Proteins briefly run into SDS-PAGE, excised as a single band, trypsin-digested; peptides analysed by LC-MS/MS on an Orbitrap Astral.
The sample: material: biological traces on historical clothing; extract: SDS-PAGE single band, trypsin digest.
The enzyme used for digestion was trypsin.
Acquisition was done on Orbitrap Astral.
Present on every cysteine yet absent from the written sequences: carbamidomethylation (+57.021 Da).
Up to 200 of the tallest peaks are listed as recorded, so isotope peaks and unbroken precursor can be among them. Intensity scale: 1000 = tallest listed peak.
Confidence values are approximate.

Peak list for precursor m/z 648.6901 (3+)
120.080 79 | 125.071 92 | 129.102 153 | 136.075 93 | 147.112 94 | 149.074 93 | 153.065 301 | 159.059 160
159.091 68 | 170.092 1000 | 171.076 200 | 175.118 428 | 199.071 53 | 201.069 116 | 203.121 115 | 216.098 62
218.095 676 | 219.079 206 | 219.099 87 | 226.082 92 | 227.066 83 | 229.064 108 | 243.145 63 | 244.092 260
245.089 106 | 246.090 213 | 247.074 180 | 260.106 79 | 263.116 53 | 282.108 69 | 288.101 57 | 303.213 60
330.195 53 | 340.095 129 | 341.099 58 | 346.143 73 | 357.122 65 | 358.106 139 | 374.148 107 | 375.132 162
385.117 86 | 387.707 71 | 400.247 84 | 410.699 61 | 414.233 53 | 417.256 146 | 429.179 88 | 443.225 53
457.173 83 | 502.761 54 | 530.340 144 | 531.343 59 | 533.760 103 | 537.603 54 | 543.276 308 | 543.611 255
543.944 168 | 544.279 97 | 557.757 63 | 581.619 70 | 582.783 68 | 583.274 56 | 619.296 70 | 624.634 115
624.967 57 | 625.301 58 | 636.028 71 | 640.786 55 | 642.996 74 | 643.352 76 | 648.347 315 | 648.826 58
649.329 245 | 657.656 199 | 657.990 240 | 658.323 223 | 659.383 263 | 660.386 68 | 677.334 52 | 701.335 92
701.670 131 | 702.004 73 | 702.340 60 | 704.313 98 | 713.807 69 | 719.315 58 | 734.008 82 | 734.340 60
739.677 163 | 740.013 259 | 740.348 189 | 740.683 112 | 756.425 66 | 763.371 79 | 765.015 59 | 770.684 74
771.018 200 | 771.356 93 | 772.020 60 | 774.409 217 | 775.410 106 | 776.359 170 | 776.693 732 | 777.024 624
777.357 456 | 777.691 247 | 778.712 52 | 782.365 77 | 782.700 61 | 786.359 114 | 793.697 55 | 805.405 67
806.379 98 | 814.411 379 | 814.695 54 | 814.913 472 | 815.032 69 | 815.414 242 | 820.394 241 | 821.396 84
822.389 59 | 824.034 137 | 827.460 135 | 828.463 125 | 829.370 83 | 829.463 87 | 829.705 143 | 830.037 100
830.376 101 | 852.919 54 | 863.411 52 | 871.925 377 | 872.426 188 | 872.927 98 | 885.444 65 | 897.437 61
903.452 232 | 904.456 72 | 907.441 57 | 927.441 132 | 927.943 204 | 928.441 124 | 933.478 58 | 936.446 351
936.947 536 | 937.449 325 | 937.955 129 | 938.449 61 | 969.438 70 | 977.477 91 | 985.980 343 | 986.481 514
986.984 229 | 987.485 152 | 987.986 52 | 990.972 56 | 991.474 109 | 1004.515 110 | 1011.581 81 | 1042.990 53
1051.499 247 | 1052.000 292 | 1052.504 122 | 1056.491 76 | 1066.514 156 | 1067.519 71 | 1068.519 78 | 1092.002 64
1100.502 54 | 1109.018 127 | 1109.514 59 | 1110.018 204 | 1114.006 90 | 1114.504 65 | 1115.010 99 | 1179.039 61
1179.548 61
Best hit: KTQVDALAIAIGTSHGAYK [90%]
Mods: none | Theoretical neutral mass: 1943.0476 Da | Precursor mass error: +0.4 ppm | Matched intensity: 6% | Neutral mass: 1943.048 Da | Order not shown by the fragments: K1-L7, T13-Y18
Fragment annotation:
147.11  y1
763.37  y7
820.39  y8
410.70  y8²⁺
933.48  y9
1004.52  y10
502.76  y10²⁺
756.43  b7
827.46  b8
414.23  b8²⁺
1011.58  b10
129.10  y1-H2O
136.08  immonium Y
821.40  y8 13C
828.46  b8 13C
829.46  b8 13C2